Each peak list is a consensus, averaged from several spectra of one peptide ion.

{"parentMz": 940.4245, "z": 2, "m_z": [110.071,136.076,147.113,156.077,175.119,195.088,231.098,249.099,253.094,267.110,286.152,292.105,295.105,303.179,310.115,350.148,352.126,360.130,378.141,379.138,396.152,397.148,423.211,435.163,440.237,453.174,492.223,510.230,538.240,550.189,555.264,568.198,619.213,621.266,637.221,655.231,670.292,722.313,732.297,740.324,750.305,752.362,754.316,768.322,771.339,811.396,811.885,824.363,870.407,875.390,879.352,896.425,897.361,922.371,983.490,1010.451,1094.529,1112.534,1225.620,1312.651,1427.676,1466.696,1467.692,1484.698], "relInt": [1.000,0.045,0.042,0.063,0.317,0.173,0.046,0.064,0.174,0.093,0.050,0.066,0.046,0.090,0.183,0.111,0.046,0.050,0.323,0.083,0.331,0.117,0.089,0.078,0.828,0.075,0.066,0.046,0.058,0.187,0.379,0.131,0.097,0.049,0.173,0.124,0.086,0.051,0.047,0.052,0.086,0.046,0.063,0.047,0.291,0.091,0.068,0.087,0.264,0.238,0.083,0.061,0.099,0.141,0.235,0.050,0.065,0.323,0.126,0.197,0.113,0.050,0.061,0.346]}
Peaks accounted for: [(175.119, "y(1)"), (303.179, "y(2)"), (440.237, "y(3)"), (555.264, "y(4)"), (670.292, "y(5)"), (771.339, "y(6)"), (870.407, "y(7)"), (983.490, "y(8)"), (1112.534, "y(9)"), (1225.620, "y(10)"), (1312.651, "y(11)"), (1427.676, "y(12)"), (1484.698, "y(13)"), (396.152, "b(3)"), (453.174, "b(4)"), (568.198, "b(5)"), (655.231, "b(6)"), (768.322, "b(7)"), (897.361, "b(8)"), (1010.451, "b(9)"), (286.152, "y(2)-NH3"), (423.211, "y(3)-NH3"), (538.240, "y(4)-NH3"), (754.316, "y(6)-NH3"), (1094.529, "y(9)-H2O"), (1466.696, "y(13)-H2O"), (378.141, "b(3)-H2O"), (435.163, "b(4)-H2O"), (550.189, "b(5)-H2O"), (637.221, "b(6)-H2O"), (750.305, "b(7)-H2O"), (879.352, "b(8)-H2O"), (231.098, "a(2)"), (740.324, "a(7)"), (195.088, "int. HG"), (249.099, "int. EH-H2O"), (253.094, "int. DH"), (267.110, "int. EH"), (310.115, "int. HGD"), (397.148, "int. HGDS"), (110.071, "imm. H"), (379.138, "b(3)-H2O M+1"), (1467.692, "y(13)-H2O M+1")]
Matches:
  EEHGDSIELVTDDHQR (confidence 99%)
Formula: C76H118N24O32; Cleavages seen: 13 of 15; Order not fixed by the main ion series: E1-H3

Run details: Sampled organism(s): Escherichia coli. Peptides were fragmented with HCD.